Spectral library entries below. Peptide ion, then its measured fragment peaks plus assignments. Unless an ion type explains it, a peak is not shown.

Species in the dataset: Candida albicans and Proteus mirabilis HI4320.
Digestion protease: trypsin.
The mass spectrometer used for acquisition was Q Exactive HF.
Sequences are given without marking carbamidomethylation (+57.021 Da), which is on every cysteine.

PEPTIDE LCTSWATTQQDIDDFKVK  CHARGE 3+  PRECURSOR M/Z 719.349
120.08	61	imm F
129.10	100	y1-H2O
130.09	44	y1-NH3
133.04	14	imm C(cam)
147.11	40	y1
159.09	80	imm W
246.12	37	a2
246.18	30	y2
274.12	58	b2
357.16	20	b3-H2O
374.28	13	y3
375.16	14	b3
521.34	40	y4
636.37	32	y5
751.40	33	y6
864.47	19	y7
979.50	21	y8
1090.52	15	y9-NH3
1336.67	16	y11
Posterior probability: 0.99

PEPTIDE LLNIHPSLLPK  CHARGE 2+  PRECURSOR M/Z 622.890
129.10	72	y1-H2O
130.09	30	y1-NH3
147.11	61	y1
199.18	62	a2
226.16	27	y2-H2O
227.18	45	b2
244.17	100	y2
280.17	17	internal-PSL-H2O
298.18	34	internal-PSL
341.22	46	b3
357.25	8	y3
365.19	7	internal-NIH
563.37	16	a5
591.36	24	b5
654.42	36	y6
775.44	13	b7
888.53	13	b8
Posterior probability: 0.99

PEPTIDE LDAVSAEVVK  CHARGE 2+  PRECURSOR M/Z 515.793
129.10	48	y1-H2O
130.09	22	y1-NH3
147.11	46	y1
201.12	48	a2
229.12	100	b2
240.13	19	internal-AVS-H2O
246.18	25	y2
258.15	13	internal-AVS
288.12	45	internal-SAE
300.16	31	b3
345.25	14	y3
373.17	7	internal-DAVS
387.19	36	internal-VSAE
459.25	11	y9 2+
557.29	9	b6
632.36	36	y6
731.43	13	y7
802.46	16	y8
917.48	14	y9
Posterior probability: 0.99